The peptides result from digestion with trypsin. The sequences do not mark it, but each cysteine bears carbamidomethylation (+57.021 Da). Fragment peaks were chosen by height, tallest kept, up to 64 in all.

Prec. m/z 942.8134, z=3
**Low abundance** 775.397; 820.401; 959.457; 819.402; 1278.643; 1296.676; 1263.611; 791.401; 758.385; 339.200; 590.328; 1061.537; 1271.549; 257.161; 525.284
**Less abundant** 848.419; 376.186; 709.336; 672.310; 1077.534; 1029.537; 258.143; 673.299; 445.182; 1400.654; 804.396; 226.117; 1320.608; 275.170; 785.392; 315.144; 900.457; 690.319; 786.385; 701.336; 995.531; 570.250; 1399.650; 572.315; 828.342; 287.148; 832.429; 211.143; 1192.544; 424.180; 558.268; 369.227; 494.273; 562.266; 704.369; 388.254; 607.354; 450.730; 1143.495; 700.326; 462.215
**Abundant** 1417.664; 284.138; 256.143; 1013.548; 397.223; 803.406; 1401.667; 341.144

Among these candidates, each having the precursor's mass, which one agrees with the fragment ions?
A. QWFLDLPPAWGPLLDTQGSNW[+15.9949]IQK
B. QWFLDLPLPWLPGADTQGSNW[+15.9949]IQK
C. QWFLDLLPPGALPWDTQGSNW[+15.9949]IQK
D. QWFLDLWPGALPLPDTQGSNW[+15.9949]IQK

B, namely QWFLDLPLPWLPGADTQGSNW[+15.9949]IQK. Matched b and y fragment ions: 14 for A, 18 for B, 13 for C and 12 for D.

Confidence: 90%
Annotation: 211.143 [int LP], 226.117 [int PGA], 256.143 [int PW-CO], 257.161 [y2-H2O], 258.143 [y2-NH3], 275.170 [y2], 284.138 [int PW], 287.148 [a2], 315.144 [b2], 339.200 [int LPGA], 341.144 [int PGAD], 376.186 [int FLD], 388.254 [y3], 397.223 [int LPW], 445.182 [b3-NH3], 462.215 [b3], 494.273 [int PLPW], 558.268 [b4-NH3], 562.266 [int WFLD], 570.250 [int PGADTQ], 572.315 [y4-H2O], 590.328 [y4], 607.354 [int PLPWL], 672.310 [b5-H2O], 673.299 [b5-NH3], 690.319 [b5], 700.326 [y13-H2O^2], 704.369 [y5], 709.336 [y13^2], 785.392 [b6-H2O], 786.385 [b6-NH3], 791.401 [y6], 803.406 [b6], 848.419 [y7], 900.457 [b7], 959.457 [y8-NH3], 995.531 [b8-H2O], 1013.548 [b8], 1077.534 [y9], 1192.544 [y10], 1296.676 [b10], 1320.608 [y12], 1399.650 [y13-H2O], 1400.654 [y13-NH3], 1417.664 [y13]